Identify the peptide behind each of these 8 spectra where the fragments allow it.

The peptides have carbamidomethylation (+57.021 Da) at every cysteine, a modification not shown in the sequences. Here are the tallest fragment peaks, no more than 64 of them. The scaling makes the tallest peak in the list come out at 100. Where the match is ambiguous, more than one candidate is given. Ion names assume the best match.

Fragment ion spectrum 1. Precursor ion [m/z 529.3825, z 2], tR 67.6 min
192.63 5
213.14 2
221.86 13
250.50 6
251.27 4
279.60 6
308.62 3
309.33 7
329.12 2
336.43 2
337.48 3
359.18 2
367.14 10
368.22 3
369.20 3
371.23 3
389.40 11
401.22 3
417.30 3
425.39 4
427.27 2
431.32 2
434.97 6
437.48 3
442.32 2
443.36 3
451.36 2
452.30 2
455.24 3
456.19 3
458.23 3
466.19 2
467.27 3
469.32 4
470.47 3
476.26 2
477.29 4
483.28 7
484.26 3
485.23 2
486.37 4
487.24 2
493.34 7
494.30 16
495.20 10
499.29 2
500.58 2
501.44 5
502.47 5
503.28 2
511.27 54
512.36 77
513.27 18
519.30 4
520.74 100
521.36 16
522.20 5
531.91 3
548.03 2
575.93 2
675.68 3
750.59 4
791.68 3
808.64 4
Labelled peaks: nothing assigned
Possible peptides: unknown

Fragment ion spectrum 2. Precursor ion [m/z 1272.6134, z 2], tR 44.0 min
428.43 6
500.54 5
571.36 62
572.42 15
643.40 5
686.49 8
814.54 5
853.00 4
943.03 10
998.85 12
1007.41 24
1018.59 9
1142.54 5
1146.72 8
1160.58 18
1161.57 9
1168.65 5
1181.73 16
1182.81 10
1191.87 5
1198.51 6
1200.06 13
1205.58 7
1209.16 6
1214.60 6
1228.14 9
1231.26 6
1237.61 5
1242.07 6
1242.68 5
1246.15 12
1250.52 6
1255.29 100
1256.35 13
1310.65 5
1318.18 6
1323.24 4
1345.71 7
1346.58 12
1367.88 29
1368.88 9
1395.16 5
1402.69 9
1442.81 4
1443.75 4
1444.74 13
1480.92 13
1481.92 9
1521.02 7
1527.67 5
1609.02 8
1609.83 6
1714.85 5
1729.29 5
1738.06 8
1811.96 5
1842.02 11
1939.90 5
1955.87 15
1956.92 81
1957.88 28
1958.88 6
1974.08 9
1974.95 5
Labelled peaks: nothing assigned
Possible peptides: not identified

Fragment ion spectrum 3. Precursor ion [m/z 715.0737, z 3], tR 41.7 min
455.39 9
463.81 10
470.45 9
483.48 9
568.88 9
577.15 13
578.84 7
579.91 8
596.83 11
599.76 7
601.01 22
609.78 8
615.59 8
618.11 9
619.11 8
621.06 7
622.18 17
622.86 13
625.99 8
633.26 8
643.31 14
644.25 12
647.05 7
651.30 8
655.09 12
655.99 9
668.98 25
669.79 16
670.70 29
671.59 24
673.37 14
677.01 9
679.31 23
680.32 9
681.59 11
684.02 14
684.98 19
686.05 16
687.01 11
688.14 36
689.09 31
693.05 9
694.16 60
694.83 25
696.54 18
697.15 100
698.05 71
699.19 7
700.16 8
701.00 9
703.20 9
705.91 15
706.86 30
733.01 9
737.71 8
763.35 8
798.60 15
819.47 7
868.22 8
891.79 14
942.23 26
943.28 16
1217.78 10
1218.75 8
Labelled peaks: 463.81 y8^2, 470.45 y4, 577.15 y10^2, 609.78 b10^2, 673.37 b11^2, 737.71 b12^2, 763.35 y13^2, 798.60 y7, 891.79 y15^2, 942.23 y16^2, 1217.78 b10, 1218.75 b10 iso1
Possible peptides:
- M[+15.9949]LTEQEKDIIKQTVPLLK (confidence 0.70)

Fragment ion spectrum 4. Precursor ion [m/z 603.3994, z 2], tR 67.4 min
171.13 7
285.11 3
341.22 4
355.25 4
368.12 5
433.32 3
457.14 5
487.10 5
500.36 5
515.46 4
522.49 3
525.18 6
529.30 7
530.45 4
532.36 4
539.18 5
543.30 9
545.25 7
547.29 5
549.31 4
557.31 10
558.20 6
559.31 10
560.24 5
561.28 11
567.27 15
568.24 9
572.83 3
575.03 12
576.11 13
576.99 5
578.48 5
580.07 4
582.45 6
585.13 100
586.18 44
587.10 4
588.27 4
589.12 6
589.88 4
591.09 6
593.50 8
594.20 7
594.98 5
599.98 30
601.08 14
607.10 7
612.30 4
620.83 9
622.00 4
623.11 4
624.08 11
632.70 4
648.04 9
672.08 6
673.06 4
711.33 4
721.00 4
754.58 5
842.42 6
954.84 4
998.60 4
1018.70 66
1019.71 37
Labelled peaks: nothing assigned
Possible peptides: no confident match

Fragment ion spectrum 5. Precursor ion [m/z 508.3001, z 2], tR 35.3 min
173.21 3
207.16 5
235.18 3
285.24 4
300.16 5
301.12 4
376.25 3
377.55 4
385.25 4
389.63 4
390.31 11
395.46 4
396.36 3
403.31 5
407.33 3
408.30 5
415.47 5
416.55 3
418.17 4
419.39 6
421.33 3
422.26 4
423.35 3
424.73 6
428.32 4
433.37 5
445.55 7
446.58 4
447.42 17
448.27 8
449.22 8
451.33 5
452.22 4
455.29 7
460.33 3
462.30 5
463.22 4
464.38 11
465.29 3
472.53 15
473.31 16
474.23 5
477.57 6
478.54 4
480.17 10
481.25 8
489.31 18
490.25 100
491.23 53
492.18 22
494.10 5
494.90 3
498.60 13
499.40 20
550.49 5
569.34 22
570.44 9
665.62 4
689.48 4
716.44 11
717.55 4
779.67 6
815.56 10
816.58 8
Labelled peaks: 173.21 a2, 300.16 b3, 447.42 b4, 455.29 y4-NH3, 472.53 y4, 499.40 prec-H2O^2, 569.34 y5, 570.44 y5 iso1, 716.44 y6, 717.55 y6 iso1, 815.56 y7
Possible peptides:
- SIVFPTVPR (confidence 0.65)

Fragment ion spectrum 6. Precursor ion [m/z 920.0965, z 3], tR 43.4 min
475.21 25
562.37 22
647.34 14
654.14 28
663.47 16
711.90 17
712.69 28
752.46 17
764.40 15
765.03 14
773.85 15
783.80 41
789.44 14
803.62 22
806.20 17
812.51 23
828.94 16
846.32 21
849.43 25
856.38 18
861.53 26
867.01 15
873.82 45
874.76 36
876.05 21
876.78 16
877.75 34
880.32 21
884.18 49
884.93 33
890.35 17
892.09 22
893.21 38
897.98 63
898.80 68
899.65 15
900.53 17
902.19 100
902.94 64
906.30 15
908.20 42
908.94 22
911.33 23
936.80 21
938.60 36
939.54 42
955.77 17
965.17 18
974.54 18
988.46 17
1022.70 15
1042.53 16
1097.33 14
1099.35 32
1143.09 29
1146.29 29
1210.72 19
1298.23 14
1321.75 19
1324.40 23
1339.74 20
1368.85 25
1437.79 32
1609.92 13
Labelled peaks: 475.21 y5, 562.37 y6, 803.62 b15-H2O^2, 812.51 b15^2 or b7, 965.17 y20-H2O^2, 1097.33 b10, 1099.35 b21^2, 1321.75 y14, 1324.40 b12, 1437.79 b13
Possible peptides:
- TGYEVM[+15.9949]DLDGNIIGEVTSGTQSPSSGK (confidence 0.60)

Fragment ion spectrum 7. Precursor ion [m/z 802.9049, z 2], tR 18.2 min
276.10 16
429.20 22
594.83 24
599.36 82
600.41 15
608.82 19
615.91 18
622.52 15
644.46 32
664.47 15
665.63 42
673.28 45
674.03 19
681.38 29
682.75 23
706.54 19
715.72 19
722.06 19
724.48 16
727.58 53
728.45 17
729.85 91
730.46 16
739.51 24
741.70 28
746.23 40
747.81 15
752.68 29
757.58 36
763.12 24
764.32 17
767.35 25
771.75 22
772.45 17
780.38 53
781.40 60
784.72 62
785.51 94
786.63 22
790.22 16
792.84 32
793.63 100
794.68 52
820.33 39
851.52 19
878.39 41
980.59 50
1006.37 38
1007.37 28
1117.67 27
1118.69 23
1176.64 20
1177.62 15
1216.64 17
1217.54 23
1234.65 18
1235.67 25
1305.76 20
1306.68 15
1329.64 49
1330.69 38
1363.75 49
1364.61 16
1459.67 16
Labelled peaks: nothing assigned
Possible peptides: not identified

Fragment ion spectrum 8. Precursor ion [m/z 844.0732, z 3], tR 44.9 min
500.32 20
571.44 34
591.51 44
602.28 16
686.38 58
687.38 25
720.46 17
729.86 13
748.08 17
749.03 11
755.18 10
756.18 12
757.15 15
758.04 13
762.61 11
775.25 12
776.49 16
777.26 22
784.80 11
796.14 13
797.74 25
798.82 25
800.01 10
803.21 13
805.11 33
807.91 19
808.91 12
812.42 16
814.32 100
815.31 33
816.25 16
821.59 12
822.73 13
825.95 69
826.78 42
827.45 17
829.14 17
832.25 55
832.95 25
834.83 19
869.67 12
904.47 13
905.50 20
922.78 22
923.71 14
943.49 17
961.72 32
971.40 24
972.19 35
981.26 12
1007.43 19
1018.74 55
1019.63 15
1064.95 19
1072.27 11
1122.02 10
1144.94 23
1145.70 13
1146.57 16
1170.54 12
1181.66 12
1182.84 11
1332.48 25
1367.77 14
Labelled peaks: nothing assigned
Possible peptides: no reliable match

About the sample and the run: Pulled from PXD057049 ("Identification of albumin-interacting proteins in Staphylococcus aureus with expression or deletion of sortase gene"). Species: Staphylococcus aureus. Conditions of this sample: genotype: srtA deletion; treatment: albumin bait; extract: albumin pull-down. The proteins were cleaved with trypsin. Fragment spectra were generated by CID and measured on LTQ Orbitrap Elite. Fragment m/z values are accurate only to about 0.5.